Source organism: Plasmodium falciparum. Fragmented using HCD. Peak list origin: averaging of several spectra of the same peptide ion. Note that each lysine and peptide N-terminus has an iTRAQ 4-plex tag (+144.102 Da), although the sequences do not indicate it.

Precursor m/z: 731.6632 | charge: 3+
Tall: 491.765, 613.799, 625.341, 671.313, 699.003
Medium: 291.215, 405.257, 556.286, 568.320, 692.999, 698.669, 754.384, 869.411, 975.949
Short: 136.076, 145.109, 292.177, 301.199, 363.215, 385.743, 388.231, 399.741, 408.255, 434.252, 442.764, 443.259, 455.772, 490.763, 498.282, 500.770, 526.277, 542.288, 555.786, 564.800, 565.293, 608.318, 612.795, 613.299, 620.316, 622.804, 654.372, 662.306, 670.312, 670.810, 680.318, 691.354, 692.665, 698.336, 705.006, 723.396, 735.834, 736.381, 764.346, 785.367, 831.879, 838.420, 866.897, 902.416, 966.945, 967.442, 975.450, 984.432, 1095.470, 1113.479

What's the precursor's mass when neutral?
From (m/z − 1.00728) × 3 we get 2191.968 Da.

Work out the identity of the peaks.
{"immonium Y": 136.076, "cleaved tag": 145.109, "y1": 291.215, "b1": 292.177, "b2": 363.215, "y2-17": 388.231, "b4(2+)": 399.741, "y2": 405.257, "b5-98(2+)": 434.252, "b6-98(2+)": 491.765, "a3": 498.282, "b3": 526.277, "b7-98(2+)": 556.286, "y3": 568.320, "y4-17": 608.318, "b8-98(2+)": 613.799, "y4": 625.341, "b9-98(2+)": 671.313, "prec-98(3+)": 699.003, "b10-98(2+)": 735.834, "y5": 754.384, "b11-98(2+)": 764.346, "y11-98(2+)": 785.367, "y12-98(2+)": 866.897, "y6": 869.411, "y13-98(2+)": 902.416, "y7": 984.432, "y8-18": 1095.470, "y8": 1113.479}

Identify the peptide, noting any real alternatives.
1. FAYKS[+79.9663]DEDDEGYNK: 0.99

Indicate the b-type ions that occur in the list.
b1, b2, b3 and b4.

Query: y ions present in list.
y1, y2, y3, y4, y5, y6, y7 and y8.

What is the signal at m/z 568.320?
What appears at m/z 568.320 is y3, namely the last 3 residues (YNK), charge 1+.